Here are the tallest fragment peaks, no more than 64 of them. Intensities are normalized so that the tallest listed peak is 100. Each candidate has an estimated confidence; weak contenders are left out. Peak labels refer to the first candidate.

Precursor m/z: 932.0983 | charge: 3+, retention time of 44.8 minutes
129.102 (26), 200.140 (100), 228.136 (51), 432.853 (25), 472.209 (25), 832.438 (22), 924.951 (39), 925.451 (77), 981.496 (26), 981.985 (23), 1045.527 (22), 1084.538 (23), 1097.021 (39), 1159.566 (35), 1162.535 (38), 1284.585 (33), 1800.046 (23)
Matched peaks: 200.140 is a2; 228.136 is b2; 472.209 is b4; 924.951 is y17++; 925.451 is y17++ M+1; 981.496 is y18++; 1045.527 is y9; 1159.566 is y10
First choice: NLDEMDDLGEATAFLNHEVAASEFR (fairly confident)
Chemical formula: C119H180N32O44S; Theoretical neutral mass: 2793.2552 Da; Precursor error: +6.4 ppm; Bonds covered: 6 of 24; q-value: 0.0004; From protein: Exonuclease SbcCD, C subunit (DEACI_0471, A0A8S0X548); Location: 396-420; Organism: Acididesulfobacillus acetoxydans; Order not fixed by the main ion series: N1-L2, D3-E4, M5-D7, G9-L15, H17-R25

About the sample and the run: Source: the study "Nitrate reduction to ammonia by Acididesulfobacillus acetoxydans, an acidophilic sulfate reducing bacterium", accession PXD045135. Organism of origin: Acididesulfobacillus acetoxydans. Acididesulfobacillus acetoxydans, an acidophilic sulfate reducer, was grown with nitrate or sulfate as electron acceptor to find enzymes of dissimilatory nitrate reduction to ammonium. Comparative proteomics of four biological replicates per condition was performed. Sample details: strain: DSM 29876; material: cells; medium: anoxic basal medium with glycerol and yeast extract; time: mid-exponential phase; treatment: nitrate as electron acceptor (20 mM nitrate). Enzyme: trypsin. Precursors were fragmented using HCD; instrument: Orbitrap Exploris 480.